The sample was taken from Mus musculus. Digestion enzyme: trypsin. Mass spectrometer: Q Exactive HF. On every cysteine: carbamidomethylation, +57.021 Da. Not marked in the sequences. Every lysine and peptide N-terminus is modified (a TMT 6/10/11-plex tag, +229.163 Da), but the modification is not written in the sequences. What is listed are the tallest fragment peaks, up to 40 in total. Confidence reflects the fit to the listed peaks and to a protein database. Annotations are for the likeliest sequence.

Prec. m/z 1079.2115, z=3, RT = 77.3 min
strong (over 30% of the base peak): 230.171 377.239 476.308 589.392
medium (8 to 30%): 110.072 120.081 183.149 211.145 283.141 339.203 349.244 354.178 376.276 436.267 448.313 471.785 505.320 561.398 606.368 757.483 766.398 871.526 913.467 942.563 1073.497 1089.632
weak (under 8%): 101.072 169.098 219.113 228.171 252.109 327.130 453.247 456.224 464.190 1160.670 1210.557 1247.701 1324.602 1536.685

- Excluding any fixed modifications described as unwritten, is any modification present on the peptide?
  No.

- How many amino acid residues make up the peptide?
  Residues: 24.

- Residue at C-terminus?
  Lysine, written K.

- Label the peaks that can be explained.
  376.28 (y1), 505.32 (y2), 606.37 (y3), 766.40 (y4), 913.47 (y5), 1073.50 (y6), 1210.56 (y7), 1324.60 (y8), 1536.69 (y10), 377.24 (b1), 476.31 (b2), 589.39 (b3), 757.48 (b5), 871.53 (b6), 942.56 (b7), 1089.63 (b8), 1160.67 (b9), 1247.70 (b10), 349.24 (a1), 448.31 (a2), 561.40 (a3), 169.10 (int PA), 183.15 (int LP-CO), 211.15 (int LP), 219.11 (int AF), 252.11 (int NH), 283.14 (int PAN), 327.13 (int NPD), 339.20 (int PLQ), 354.18 (int PANA), 453.25 (int PLQN), 464.19 (int PDNH), 101.07 (Q immonium), 110.07 (H immonium), 120.08 (F immonium), 230.17 (intact tag)

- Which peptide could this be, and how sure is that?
  1. FVLPANAFASPLQNPDNHCFCTEK [0.99]

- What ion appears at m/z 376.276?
  mz=376.276; ion=y1; description=the last residue (K), charge 1+

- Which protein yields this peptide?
  Platelet glycoprotein 4 (Cd36, Q08857), residues 293 to 316.

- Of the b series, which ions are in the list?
  b1, b2, b3, b5, b6, b7, b8, b9 and b10.